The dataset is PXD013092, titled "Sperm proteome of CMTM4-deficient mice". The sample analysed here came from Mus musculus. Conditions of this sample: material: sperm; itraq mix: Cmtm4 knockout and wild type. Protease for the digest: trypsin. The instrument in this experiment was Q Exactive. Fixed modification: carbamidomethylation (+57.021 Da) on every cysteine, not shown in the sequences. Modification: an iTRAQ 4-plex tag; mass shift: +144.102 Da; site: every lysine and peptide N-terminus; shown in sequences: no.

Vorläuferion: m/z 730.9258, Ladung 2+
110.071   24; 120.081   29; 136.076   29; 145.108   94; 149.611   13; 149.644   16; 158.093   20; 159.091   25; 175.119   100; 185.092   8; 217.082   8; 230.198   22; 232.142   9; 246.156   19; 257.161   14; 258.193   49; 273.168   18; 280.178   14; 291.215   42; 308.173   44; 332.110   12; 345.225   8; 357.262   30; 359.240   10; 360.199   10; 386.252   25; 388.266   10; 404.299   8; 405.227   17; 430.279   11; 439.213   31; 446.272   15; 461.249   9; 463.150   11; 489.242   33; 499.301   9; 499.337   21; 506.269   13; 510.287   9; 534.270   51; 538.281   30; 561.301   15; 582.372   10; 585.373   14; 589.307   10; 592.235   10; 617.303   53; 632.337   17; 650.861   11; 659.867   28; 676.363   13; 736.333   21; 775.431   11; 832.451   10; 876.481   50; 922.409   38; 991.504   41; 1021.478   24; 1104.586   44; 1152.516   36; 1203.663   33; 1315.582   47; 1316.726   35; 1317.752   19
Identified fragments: 175.12 (y1 +R); 246.16 (y2 +A); 446.27 (y4 +VT); 676.36 (y6 +TE); 775.43 (y7 +V); 876.48 (y8 +T); 991.50 (y9 +D); 1104.59 (y10 +I); 1203.66 (y11 +V); 258.19 (b1 +L); 357.26 (b2 +V); 585.37 (b4 +ID); 158.09 (y1-NH3); 230.20 (a1); 145.11 (whole tag)
Peptide call: LVIDTVTEVTAR
Chance of being right: 0.99
Matched intensity: 36%; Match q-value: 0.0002; Protein match: Protein chibby homolog 2 (Cby2, Q32MG2); Order not fixed by the main ion series: T7-E8, V9-T10